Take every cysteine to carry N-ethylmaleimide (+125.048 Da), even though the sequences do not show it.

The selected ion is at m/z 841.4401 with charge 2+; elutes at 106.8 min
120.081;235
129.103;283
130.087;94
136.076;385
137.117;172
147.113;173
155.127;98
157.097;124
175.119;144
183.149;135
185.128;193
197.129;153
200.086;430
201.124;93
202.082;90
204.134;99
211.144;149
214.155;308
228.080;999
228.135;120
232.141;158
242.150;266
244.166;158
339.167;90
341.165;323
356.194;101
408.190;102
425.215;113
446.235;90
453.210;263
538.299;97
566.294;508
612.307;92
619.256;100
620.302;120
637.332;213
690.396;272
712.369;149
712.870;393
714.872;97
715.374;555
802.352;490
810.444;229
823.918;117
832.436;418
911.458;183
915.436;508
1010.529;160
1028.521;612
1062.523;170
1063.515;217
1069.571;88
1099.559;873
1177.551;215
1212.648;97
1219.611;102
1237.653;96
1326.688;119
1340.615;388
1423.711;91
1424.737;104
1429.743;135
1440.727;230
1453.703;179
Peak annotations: 147.113 = y1 +K, 204.134 = y2 +G, 446.235 = y4 +NQ, 802.352 = y6 +CQ, 915.436 = y7 +L, 1028.521 = y8 +L, 1099.559 = y9 +A, 1212.648 = y10 +L, 1326.688 = y11 +N, 1440.727 = y12 +N, 242.150 = b2 +QL, 356.194 = b3 +N, 129.103 = y1-H2O, 130.087 = y1-NH3, 1423.711 = y12-NH3, 339.167 = b3-NH3, 453.210 = b4-NH3, 566.294 = b5-NH3, 637.332 = b6-NH3, 1219.611 = b10-NH3, 214.155 = a2, 832.436 = precursor-H2O 2+
Putative peptide: QLNNLALLCQNQGK
How sure: 99%
Next best: none
Modified residues: only the fixed ones; Calculated mass: 1680.8617 Da; Intensity explained: 41%; Bonds covered: 10 of 13; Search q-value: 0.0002; Protein: Kinesin light chain (Klc, P46824); Protein's organism: Drosophila melanogaster

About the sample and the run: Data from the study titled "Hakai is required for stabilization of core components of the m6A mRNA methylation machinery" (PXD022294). Sampled organism(s): Drosophila melanogaster. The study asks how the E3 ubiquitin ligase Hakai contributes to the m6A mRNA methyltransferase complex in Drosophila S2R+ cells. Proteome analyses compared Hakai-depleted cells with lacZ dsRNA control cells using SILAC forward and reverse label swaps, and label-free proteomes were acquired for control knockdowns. Conditions of this sample: strain: S2R+; material: cells; silac mix: Hakai knockdown (heavy) vs lacZ control knockdown (light), forward. Proteins were cut into peptides with trypsin. Data were collected with HCD fragmentation on Q Exactive Plus.